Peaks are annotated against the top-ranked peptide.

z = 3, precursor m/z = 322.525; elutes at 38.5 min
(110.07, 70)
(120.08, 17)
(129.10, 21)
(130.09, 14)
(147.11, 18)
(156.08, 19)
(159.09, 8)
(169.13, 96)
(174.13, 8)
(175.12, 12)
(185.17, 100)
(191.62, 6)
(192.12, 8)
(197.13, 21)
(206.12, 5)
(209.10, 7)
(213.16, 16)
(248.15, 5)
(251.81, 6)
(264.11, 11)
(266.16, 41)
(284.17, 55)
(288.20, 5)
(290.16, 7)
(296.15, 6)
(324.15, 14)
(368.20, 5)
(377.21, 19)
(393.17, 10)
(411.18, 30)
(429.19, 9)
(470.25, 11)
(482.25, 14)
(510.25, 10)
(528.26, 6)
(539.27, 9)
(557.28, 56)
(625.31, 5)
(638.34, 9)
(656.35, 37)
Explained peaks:
y1: 147.11
y2: 284.17
y3: 470.25
y4: 557.28
y5: 656.35
y6^2: 377.21
y6^3: 251.81
b2: 213.16
y1-18: 129.10
y1-17: 130.09
y2-18: 266.16
y4-18: 539.27
y5-18: 638.34
y6-18^2: 368.20
a2: 185.17
internal PV-28: 169.13
internal PV: 197.13
internal WH-28: 296.15
internal WH: 324.15
internal SWH-18: 393.17
internal SWH: 411.18
internal VSWH: 510.25
imm(H): 110.07
imm(W): 159.09
What it could be: {"VLPVSWHK": 0.99}
PTMs: none
Chemical formula: C47H72N12O10
Monoisotopic mass: 964.5494 Da
Bond coverage: 6 of 7

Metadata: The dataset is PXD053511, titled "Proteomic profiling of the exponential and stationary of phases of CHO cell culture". The specimen is from Cricetulus griseus. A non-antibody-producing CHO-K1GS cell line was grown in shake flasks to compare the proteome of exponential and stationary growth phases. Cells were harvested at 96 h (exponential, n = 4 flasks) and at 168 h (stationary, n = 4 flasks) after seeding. Recorded for this sample: strain: CHO-K1GS (non-antibody producing); material: cell pellet; medium: CD FortiCHO with 4 mM L-glutamine; treatment: cycloheximide before harvest; dose: 100 µg/ml for 5 min; time: 96 h (exponential phase). Proteins were proteolysed with trypsin. Mass spectrometer: Orbitrap Eclipse. Fragmentation method: HCD.